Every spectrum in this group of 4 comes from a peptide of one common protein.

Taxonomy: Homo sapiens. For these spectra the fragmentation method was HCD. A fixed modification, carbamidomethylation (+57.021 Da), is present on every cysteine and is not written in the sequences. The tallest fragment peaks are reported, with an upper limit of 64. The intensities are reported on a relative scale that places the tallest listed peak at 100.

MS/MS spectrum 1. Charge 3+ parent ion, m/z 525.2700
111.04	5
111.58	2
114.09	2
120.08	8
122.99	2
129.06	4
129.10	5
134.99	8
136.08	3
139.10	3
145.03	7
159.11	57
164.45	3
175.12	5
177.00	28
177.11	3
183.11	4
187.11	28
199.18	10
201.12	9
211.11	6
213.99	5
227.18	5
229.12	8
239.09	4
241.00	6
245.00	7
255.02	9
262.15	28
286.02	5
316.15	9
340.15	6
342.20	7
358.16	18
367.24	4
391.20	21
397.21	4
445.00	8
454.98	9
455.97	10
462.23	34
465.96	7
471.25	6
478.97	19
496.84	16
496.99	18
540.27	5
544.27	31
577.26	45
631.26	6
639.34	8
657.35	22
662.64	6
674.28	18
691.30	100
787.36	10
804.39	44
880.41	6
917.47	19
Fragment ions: 175.12 y1 | 262.15 y2 | 391.20 y3 | 462.23 y4 | 577.26 y5 | 691.30 y6 | 804.39 y7 | 917.47 y8 | 187.11 b2 | 316.15 b3 | 544.27 b5 | 657.35 b6 | 674.28 y6-NH3 | 787.36 y7-NH3 | 397.21 b4-H2O | 639.34 b6-H2O | 159.11 a2 | 199.18 int IL-CO | 201.12 int VE-CO | 211.11 int VE-H2O | 227.18 int IL | 229.12 int VE | 340.15 int EVE-H2O | 342.20 int VEI | 358.16 int EVE | 471.25 int EVEI
Proposed peptide: SVEVEILLNDAESR (90%)

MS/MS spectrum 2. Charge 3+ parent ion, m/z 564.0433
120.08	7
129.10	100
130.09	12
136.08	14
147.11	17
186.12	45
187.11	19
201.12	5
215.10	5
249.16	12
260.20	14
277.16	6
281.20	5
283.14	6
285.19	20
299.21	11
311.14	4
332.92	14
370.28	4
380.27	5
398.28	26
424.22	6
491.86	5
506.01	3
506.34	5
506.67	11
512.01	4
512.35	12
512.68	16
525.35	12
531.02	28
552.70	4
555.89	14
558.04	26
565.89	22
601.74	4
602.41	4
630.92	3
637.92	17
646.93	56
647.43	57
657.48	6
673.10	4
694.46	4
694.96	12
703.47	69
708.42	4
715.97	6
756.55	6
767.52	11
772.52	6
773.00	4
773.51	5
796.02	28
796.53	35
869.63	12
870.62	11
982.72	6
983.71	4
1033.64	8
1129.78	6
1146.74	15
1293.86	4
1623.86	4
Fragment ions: 147.11 y1 | 260.20 y2 | 657.48 y5 | 756.55 y6 | 869.63 y7 | 982.72 y8 | 491.86 y8++ | 1129.78 y9 | 646.93 y10++ | 703.47 y11++ | 767.52 y12++ | 512.01 y12+++ | 796.02 y13++ | 531.02 y13+++ | 285.19 b3 | 398.28 b4 | 708.42 b6 | 1033.64 b9 | 715.97 b12++ | 772.52 b13++ | 130.09 y1-NH3 | 370.28 y3-H2O | 694.96 y11-NH3++ | 380.27 b4-H2O | 129.10 a2 | 558.04 precursor-H2O+++ | 186.12 int GK | 249.16 int IY-CO | 277.16 int IY | 283.14 int YF-CO | 299.21 int GKI | 311.14 int YF | 424.22 int IYF | 120.08 immonium F | 136.08 immonium Y | 647.43 y10++ iso1 | 796.53 y13++ iso1
Proposed peptide: VGKIYFLLVRIKIK (99%)

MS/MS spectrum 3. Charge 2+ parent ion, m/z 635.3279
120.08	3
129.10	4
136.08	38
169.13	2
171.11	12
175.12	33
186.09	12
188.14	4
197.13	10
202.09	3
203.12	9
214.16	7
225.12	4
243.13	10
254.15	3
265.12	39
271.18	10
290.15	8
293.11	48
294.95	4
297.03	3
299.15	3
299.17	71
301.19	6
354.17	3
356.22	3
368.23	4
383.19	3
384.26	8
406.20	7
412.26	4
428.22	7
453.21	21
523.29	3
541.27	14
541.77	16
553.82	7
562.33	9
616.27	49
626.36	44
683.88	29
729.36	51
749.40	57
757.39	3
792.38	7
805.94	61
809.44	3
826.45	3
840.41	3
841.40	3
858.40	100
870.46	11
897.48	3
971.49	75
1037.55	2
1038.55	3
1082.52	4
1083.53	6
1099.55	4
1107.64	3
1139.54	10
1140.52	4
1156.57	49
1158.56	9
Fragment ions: 175.12 y1 | 290.15 y2 | 453.21 y3 | 616.27 y4 | 729.36 y5 | 858.40 y6 | 971.49 y7 | 1099.55 y8 | 1156.57 y9 | 171.11 b2 | 299.17 b3 | 412.26 b4 | 1082.52 y8-NH3 | 541.27 y8-H2O++ | 1139.54 y9-NH3 | 523.29 b5-H2O | 271.18 a3 | 384.26 a4 | 186.09 int GQ | 225.12 int IE-H2O | 243.13 int IE | 356.22 int IEL | 406.20 int ELY | 428.22 int GQIE | 136.08 immonium Y | 541.77 y8-H2O++ iso1
Proposed peptide: IGQIELYYDR (99%)

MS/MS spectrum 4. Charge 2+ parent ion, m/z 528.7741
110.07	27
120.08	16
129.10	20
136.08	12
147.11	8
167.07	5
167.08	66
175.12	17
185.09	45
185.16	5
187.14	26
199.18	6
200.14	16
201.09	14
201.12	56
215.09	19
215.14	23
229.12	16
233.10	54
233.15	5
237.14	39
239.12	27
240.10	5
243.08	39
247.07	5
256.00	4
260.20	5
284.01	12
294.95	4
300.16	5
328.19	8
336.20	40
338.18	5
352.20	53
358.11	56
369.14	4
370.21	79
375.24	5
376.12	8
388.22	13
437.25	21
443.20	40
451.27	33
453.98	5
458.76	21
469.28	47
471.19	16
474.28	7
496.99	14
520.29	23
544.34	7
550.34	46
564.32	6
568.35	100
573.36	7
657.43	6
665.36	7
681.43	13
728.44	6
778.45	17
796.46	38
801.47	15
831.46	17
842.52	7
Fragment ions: 233.15 y2 | 370.21 y3 | 469.28 y4 | 568.35 y5 | 681.43 y6 | 796.46 y7 | 376.12 b3 | 215.14 y2-H2O | 352.20 y3-H2O | 451.27 y4-H2O | 550.34 y5-H2O | 778.45 y7-H2O | 243.08 b2-H2O | 358.11 b3-H2O | 471.19 b4-H2O | 233.10 a2 | 201.12 int DI-CO | 229.12 int DI | 237.14 int VH | 239.12 int HT | 247.07 int MD | 328.19 int DIV | 336.20 int VVH | 338.18 int VHT | 437.25 int VVHT | 110.07 immonium H
Proposed peptide: EMDIVVHTL (99%)

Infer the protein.
Vacuolar protein sorting-associated protein 26B (VPS26B, Q4G0F5).

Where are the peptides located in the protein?
SVEVEILLNDAESR (9-22), IGQIELYYDR (71-80), EMDIVVHTL (144-152), VGKIYFLLVRIKIK (190-203).

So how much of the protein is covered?
The peptides cover 47 of the 336 residues, i.e. 14%.